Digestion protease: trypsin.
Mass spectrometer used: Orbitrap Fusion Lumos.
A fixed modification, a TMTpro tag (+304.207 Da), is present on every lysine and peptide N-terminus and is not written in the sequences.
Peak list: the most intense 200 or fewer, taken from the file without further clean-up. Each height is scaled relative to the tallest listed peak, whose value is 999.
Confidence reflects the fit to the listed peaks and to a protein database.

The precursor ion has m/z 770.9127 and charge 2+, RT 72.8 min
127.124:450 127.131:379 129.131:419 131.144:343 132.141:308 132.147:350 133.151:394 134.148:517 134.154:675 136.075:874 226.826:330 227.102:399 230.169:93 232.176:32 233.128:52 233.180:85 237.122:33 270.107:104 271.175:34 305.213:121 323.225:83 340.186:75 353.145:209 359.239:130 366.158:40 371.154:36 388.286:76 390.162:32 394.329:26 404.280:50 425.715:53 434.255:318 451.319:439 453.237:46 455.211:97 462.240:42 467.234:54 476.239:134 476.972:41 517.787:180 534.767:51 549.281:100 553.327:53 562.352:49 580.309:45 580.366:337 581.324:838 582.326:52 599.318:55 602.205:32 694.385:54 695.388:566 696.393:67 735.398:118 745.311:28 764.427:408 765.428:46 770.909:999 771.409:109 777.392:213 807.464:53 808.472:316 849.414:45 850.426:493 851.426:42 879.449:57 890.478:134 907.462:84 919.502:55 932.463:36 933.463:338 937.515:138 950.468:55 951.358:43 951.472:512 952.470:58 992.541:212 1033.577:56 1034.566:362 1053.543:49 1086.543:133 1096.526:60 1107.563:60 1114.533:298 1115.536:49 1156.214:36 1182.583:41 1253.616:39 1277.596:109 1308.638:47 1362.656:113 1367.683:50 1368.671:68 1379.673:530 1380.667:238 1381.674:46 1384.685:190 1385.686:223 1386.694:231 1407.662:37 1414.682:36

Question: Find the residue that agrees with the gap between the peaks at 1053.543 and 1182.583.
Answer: Here the gap is 129.040, a match for glutamate (E) with its residue mass of 129.043.

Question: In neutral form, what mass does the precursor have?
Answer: 1539.811 Da, which is the difference m/z − 1.00728 multiplied by 2.

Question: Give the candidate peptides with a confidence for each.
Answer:
  EDLDLYEAIR - near certain

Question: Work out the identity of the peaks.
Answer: 127.124 (reporter), 127.131 (reporter), 129.131 (reporter), 131.144 (reporter), 132.141 (reporter), 132.147 (reporter), 133.151 (reporter), 134.148 (reporter), 134.154 (reporter), 136.075 (immonium Y), 271.175 (y2-NH3), 305.213 (whole tag), 359.239 (y3), 434.255 (b1), 549.281 (b2), 764.427 (y6), 765.428 (y6 isotope), 770.909 (p 2+), 771.409 (p 2+ isotope), 777.392 (b4), 879.449 (y7), 890.478 (b5), 992.541 (y8), 1053.543 (b6), 1107.563 (y9), 1182.583 (b7), 1253.616 (b8)
Probable second peptide in the scan: EFPGDTYYPEIDEK (3+, m/z 771.06): 451.319 (y1), 581.324 (b2), 695.388 (y3), 735.398 (b4), 808.472 (y4), 850.426 (b5), 937.515 (y5), 951.472 (b6), 1034.566 (y6), 1114.533 (b7), 1277.596 (b8)